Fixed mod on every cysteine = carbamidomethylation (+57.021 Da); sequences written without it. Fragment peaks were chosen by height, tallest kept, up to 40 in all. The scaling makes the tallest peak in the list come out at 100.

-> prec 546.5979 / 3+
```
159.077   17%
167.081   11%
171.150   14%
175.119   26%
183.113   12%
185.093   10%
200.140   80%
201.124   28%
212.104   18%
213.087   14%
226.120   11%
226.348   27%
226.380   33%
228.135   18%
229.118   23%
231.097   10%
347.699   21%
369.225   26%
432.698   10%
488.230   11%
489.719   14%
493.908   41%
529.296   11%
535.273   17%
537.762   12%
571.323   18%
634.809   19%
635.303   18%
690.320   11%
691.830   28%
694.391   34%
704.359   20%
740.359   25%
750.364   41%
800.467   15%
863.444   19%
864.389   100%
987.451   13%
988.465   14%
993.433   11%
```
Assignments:
493.908,y13^3
694.391,y6
691.830,y12^2
369.225,y3
175.119,y1
740.359,y13^2
347.699,y6^2
634.809,y11^2
228.135,a3
159.077,b2
Candidate: ASPNSDEDKPEVPPR (90%)
Theoretical neutral mass: 1636.7693 Da
Mass error: +1.6 ppm
Bond coverage: 6 of 14
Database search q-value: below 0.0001
Residues the ladder does not order: A1-S2, S5-K9, P10-V12

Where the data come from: Sample from Homo sapiens. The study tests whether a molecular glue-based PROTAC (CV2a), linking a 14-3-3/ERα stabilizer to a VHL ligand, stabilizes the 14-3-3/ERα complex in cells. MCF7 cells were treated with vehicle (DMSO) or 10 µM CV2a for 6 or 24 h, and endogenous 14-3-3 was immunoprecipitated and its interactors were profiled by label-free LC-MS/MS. Conditions of this sample: strain: MCF7; material: cells; extract: pan-14-3-3 immunoprecipitation. The proteins were cleaved with trypsin. Data were collected with HCD fragmentation on Orbitrap Exploris 480.